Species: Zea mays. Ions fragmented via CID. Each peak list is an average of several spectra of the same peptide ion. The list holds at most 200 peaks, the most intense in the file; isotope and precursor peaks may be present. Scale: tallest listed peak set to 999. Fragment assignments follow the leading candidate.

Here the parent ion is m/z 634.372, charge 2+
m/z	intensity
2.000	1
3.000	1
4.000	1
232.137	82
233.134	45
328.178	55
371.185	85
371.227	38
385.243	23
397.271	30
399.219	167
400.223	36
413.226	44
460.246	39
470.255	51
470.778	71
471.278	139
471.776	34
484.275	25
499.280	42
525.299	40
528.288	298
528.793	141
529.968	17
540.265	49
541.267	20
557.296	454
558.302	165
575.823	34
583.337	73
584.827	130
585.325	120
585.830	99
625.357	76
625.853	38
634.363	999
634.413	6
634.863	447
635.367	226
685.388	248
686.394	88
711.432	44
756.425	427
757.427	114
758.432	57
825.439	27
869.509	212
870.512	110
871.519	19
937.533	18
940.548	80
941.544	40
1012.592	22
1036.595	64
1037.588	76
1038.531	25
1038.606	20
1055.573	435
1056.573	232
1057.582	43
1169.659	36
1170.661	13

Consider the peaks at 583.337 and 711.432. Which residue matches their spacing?
The interval measures 128.095 and matches lysine (K), residue mass 128.095.

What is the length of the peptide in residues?
A total of 12 residues.

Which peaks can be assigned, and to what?
232.137: y2 +GR, 460.246: y4 +ID, 557.296: y5 +P, 685.388: y6 +K, 756.425: y7 +A, 869.509: y8 +L, 940.548: y9 +A, 470.778: y9^2, 1055.573: y10 +N(+0.98), 528.288: y10^2, 584.827: y11^2 +I, 328.178: b3 +VIN(+0.98), 399.219: b4 +A, 583.337: b6 +LA, 711.432: b7 +K, 1036.595: b10 +PID, 540.265: y5-17, 1038.531: y10-17, 575.823: y11-18^2, 371.227: a4, 625.357: parent-18^2, 634.363: parent^2, 371.185: internal N(+0.98)ALA, 400.223: b4+i, 528.793: y10^2+i, 541.267: y5-17+i, 558.302: y5+i, 585.325: y11^2+i, 585.830: y11^2+2i, 625.853: parent-18^2+i, 634.863: parent^2+i, 635.367: parent^2+2i, 686.394: y6+i, 757.427: y7+i, 758.432: y7+2i, 870.512: y8+i, 871.519: y8+2i, 941.544: y9+i, 1037.588: b10+i, 1038.606: b10+2i, 1056.573: y10+i, 1057.582: y10+2i

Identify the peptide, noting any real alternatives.
VIN(+0.98)ALAKPIDGR (near certain)

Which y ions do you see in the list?
y2, y4, y5, y6, y7, y8, y9, y10 and y11.

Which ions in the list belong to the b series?
b3, b4, b6, b7 and b10.

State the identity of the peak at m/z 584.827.
mz=584.827; ion=y11^2; description=the last 11 residues (INALAKPIDGR), charge 2+

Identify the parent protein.
ATP synthase subunit alpha, chloroplastic (atpA, P05022), residues 108 to 119.